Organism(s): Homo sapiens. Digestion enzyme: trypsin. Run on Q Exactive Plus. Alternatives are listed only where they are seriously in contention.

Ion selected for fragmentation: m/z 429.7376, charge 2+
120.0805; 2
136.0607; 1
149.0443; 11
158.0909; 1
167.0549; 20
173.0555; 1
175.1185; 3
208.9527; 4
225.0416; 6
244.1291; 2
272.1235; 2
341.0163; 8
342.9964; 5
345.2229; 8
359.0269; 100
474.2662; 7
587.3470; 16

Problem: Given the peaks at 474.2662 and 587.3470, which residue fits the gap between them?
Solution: Here the gap is 113.0808, a match for leucine or isoleucine (L/I) with its residue mass of 113.0841.

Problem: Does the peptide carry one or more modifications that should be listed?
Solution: No, none to report.

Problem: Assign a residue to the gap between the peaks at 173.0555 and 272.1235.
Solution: The observed gap, 99.0680, agrees with the residue mass of valine (V), 99.0684.

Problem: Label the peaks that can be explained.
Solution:
mz,ion
158.09,y1-NH3
173.06,b2
175.12,y1
244.13,a3
272.12,b3
474.27,y4
587.35,y5

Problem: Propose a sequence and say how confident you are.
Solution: GDVIGLER
Conf.: 98%
Other possibilities: -

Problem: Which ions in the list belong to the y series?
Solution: y1, y4 and y5.